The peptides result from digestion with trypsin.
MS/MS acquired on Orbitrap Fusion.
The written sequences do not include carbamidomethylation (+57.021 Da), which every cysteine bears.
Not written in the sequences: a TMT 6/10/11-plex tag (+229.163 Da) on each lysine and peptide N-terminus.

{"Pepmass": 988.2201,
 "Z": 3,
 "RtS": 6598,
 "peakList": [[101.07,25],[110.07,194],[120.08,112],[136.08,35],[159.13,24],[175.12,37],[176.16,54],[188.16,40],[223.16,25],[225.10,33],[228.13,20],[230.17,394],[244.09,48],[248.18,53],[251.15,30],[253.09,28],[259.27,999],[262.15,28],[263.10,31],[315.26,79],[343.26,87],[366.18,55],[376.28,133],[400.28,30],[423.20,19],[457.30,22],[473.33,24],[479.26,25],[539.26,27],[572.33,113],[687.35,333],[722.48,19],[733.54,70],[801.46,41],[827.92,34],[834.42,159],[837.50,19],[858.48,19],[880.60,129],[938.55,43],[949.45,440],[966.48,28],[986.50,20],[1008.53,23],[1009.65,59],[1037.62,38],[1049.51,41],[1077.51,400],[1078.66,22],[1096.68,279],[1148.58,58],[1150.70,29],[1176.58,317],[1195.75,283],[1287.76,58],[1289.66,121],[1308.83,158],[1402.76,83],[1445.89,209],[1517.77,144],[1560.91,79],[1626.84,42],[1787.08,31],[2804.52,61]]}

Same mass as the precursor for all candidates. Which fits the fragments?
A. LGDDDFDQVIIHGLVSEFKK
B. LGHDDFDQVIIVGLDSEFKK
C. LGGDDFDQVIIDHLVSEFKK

C, peptide LGGDDFDQVIIDHLVSEFKK. Matching b and y ions: 10 for A, 7 for B and 23 for C.

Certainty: 99%
Matched peaks: Imm-Q (101.07), Imm-H (110.07), Imm-F (120.08), int HL-28 (223.16), int DH-28 (225.10), int QV (228.13), intact tag (230.17), int DQ (244.09), int HL (251.15), int DH (253.09), int DF (263.10), a1 (315.26), b1 (343.26), int IDH (366.18), y1 (376.28), b2 (400.28), b3 (457.30), int IIDH (479.26), b4 (572.33), b5 (687.35), y2 (733.54), b13^2 (827.92), b6 (834.42), y10^2 (837.50), y3 (880.60), b7 (949.45), y4 (1009.65), a8 (1049.51), b8 (1077.51), y5-18 (1078.66), y5 (1096.68), a9 (1148.58), b9 (1176.58), y6 (1195.75), b10 (1289.66), y7 (1308.83), y8 (1445.89), b12 (1517.77), y9 (1560.91), y11 (1787.08)